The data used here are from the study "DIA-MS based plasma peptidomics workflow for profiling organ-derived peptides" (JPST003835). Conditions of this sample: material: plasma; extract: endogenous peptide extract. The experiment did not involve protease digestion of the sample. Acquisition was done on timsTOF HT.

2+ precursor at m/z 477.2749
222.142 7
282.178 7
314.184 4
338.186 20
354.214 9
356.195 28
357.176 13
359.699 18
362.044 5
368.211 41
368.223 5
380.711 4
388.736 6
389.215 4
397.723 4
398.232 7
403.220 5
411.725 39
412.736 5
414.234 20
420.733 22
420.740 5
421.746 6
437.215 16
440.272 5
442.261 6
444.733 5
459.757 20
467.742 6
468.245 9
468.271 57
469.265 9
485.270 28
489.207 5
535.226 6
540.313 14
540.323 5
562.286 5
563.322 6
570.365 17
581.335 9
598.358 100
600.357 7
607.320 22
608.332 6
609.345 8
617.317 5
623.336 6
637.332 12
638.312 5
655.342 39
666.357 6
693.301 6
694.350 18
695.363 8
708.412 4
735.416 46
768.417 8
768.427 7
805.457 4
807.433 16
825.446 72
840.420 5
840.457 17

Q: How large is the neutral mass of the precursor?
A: First m/z − 1.00728, then × 2: 952.535 Da.

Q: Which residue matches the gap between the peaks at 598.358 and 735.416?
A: The gap comes to 137.058. The residue that fits is histidine (H), residue mass 137.059.

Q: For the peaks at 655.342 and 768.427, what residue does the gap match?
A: The separation is 113.085, consistent with leucine or isoleucine (L/I) at residue mass 113.084.

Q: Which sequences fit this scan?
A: KGIDAIHSI
Match confidence: near certain

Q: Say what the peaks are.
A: {"y3": 356.195, "y5": 540.313, "y6": 655.342, "y7": 768.427, "y8": 825.446, "b4": 414.234, "b5": 485.270, "b6": 598.358, "b7": 735.416, "b7^2": 368.211, "b8^2": 411.725, "y3-H2O": 338.186, "y6-H2O": 637.332, "y8-H2O": 807.433, "b3-NH3": 282.178, "b5-NH3": 468.245, "b6-NH3": 581.335, "b7-NH3^2": 359.699, "b8-NH3^2": 403.220, "a6": 570.365, "precursor-H2O^2": 468.271, "int GIDA": 357.176, "int DAIH": 437.215}

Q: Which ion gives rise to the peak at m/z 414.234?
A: The ion at m/z 414.234 is b4, corresponding to the first 4 residues (KGID), charge 1+.